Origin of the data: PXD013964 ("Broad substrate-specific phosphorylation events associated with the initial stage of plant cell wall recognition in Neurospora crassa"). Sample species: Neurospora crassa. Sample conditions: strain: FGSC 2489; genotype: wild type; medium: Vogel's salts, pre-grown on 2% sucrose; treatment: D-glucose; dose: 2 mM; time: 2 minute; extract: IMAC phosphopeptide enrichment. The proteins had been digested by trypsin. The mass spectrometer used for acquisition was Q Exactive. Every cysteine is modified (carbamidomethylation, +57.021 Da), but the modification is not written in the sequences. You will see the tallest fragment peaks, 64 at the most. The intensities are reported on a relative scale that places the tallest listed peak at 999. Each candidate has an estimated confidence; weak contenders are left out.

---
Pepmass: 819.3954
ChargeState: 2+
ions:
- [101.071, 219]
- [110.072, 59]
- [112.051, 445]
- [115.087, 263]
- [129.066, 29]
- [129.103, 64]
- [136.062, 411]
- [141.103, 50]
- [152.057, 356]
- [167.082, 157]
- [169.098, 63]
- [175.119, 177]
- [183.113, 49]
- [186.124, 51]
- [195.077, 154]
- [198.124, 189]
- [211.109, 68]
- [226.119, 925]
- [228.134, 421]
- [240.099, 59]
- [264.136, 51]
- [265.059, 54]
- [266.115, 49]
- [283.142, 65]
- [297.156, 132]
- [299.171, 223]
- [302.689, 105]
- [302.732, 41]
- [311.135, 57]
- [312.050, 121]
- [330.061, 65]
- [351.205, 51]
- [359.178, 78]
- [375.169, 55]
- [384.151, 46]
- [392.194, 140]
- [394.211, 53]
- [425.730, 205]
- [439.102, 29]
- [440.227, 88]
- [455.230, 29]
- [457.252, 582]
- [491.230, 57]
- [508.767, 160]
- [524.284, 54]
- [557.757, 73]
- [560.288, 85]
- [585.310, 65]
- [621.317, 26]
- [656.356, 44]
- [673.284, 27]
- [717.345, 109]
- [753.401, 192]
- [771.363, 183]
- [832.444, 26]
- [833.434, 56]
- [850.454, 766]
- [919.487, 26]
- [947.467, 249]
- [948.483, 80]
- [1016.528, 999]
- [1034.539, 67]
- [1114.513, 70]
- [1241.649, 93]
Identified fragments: y10-H3PO4+ (1016.528); int(PQ) (226.119); y8+ (850.454); y4+ (457.252); b2+ (228.134); b3+ (299.171); imm(Q) (101.071); y8++ (425.730); y7+ (753.401); int(PQ-CO) (198.124); y1+ (175.119); y10-H3PO4++ (508.767); int(APQ) (297.156); y12-H3PO4+ (1241.649); y4-NH3+ (440.227); y10++ (557.757); y10+ (1114.513); b2-NH3+ (211.109); int(NAP) (283.142); y5+ (585.310); int(AP) (169.098); y8-NH3+ (833.434); b5+ (524.284); int(PS[Phospho]) (265.059); int(APQP) (394.211); int(AP-CO) (141.103); y12-H3PO4++ (621.317)
Peptide: LNAPQPS[Phospho]PPAQPGQR
Probability: 99%
Elemental formula: C67H109N22O24P; Monoisotopic mass: 1636.7723 Da; Precursor mass error: +2.4 ppm; Matched intensity: 60%; Bonds covered: 8 of 14; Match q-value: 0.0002; Source protein: non-specific serine/threonine protein kinase (ck-1b, V5IKR9); Protein's organism: Neurospora crassa; Observed mass: 1636.776 Da; Order not shown by the fragments: L1-N2, P4-Q5, P6-S7, P9-A10, P12-Q14